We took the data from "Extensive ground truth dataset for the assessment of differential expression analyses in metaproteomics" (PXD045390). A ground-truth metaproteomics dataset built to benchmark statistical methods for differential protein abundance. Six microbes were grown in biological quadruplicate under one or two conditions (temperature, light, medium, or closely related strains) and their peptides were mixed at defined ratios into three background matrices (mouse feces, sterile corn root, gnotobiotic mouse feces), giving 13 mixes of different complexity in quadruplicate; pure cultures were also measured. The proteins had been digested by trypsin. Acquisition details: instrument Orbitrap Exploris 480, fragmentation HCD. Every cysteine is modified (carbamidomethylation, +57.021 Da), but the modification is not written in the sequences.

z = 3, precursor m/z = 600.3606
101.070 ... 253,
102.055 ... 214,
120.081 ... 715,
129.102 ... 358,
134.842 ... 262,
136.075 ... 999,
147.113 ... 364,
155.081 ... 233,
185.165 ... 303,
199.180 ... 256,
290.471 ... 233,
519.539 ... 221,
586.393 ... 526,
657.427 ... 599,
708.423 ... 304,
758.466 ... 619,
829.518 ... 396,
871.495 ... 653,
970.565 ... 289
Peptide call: IPVLIDGYVATAAAAILK
Assignment confidence: probable
PTMs: none; Molecular formula: C85H143N19O23; Calculated mass: 1798.0604 Da; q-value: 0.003; Observed mass: 1798.060 Da; Order taken from the database: I1-G7, A13-L17
Peak identities: y1-H2O 129.102, imm Y 136.075, y1 147.113, y6 586.393, y7 657.427, b7 708.423, y8 758.466, y9 829.518, b8 871.495, b9 970.565